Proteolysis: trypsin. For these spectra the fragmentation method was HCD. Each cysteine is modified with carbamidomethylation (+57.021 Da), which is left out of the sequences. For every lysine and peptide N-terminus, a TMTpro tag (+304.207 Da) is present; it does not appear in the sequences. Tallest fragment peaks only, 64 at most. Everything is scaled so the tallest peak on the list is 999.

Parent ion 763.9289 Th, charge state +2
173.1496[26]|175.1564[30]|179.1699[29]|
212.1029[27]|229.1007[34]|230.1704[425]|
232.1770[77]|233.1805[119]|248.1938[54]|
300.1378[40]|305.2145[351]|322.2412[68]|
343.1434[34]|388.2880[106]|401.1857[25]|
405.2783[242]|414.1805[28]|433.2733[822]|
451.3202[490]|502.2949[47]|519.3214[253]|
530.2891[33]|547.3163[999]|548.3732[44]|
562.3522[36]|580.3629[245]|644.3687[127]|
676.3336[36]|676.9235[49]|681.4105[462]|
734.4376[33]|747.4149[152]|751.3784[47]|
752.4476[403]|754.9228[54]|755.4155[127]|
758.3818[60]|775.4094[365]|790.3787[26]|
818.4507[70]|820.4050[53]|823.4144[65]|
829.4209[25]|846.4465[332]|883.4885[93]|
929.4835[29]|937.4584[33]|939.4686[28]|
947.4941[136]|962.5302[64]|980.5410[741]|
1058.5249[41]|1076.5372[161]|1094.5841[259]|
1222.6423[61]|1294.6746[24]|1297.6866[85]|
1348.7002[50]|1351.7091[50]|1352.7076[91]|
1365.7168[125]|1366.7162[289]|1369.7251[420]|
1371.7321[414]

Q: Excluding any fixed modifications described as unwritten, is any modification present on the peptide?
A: Negative.

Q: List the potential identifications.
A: QNPMATEK
P(correct): 0.99

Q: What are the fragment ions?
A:
  212.10 internal-NP
  229.10 internal-PM
  300.14 internal-PMA
  305.21 intact tag
  343.14 internal-NPM
  401.19 internal-PMAT
  405.28 a1
  414.18 internal-NPMA
  433.27 b1
  451.32 y1
  519.32 a2
  530.29 b2-NH3
  547.32 b2
  562.35 y2-H2O
  580.36 y2
  644.37 b3
  681.41 y3
  734.44 y4-H2O
  747.41 a4
  752.45 y4
  754.92 precursor-H2O^2+
  755.42 precursor-NH3^2+
  758.38 b4-NH3
  775.41 b4
  818.45 a5
  829.42 b5-NH3
  846.45 b5
  883.49 y5
  929.48 b6-H2O
  947.49 b6
  962.53 y6-H2O
  980.54 y6
  1058.52 b7-H2O
  1076.54 b7
  1094.58 y7

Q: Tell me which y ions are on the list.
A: y1, y2, y3, y4, y5, y6 and y7.

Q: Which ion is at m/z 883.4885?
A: The identity of the m/z 883.4885 peak is y5: the last 5 residues (MATEK), charge 1+.